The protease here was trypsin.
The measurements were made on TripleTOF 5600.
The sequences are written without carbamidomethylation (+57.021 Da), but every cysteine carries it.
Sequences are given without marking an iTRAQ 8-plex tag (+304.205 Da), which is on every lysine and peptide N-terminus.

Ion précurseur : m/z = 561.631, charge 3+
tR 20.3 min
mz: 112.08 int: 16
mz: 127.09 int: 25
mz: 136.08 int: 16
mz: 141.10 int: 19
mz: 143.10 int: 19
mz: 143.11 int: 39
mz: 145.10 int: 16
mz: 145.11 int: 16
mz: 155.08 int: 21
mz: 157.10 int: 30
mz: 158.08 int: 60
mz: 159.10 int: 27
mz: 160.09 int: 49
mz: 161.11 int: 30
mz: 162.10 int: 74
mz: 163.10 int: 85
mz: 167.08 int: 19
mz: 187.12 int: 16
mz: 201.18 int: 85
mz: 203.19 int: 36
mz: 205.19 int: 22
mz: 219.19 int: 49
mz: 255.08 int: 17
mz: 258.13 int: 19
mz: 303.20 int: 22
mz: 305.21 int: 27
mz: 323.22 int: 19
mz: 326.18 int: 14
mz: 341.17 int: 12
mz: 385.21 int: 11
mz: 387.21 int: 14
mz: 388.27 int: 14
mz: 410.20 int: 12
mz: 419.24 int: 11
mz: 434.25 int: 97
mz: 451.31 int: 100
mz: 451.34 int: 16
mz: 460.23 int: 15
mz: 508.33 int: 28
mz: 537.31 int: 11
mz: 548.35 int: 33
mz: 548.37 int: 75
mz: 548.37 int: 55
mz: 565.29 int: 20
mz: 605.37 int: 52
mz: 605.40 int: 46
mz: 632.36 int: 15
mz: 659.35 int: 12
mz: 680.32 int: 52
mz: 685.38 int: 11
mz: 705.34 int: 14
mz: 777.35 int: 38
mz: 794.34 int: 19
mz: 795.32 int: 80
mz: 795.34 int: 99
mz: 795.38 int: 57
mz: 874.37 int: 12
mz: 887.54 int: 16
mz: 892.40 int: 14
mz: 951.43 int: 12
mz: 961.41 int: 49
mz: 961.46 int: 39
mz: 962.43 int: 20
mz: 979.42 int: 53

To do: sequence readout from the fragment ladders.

The precursor at m/z 561.631, charge 3+, has a neutral mass of 1681.871 Da.

The y ions, taken from the C-terminus, build up from water plus a proton (19.018):
y1 451.31: +432.29 = K(+304.21)
y2 548.37: +97.06 = P
y3 605.40: +57.03 = G
Last y ion to whole peptide (MH+): 1077.48 = an unassigned stretch

Reading from the N-terminal end, the b series starts at a proton (1.007):
b1 434.25: +433.24 = E with the terminal +304.21
b2 565.29: +131.04 = M
b3 680.32: +115.03 = D
b4 795.34: +115.02 = D
b5 892.40: +97.06 = P
b6 979.42: +87.02 = S

The complement of y 605.40 lies 99.07 from b 979.42: V

The peptide assignment is EMDDPSVGPK, for which the calculated mass is 1681.881 Da.

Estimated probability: 99%
Fragment matches: 303.20 = y3++, 305.21 = whole tag, 434.25 = b1, 451.31 = y1, 548.37 = y2, 565.29 = b2, 605.40 = y3, 680.32 = b3, 777.35 = b4-H2O, 795.34 = b4, 892.40 = b5, 951.43 = a6, 961.41 = b6-H2O, 979.42 = b6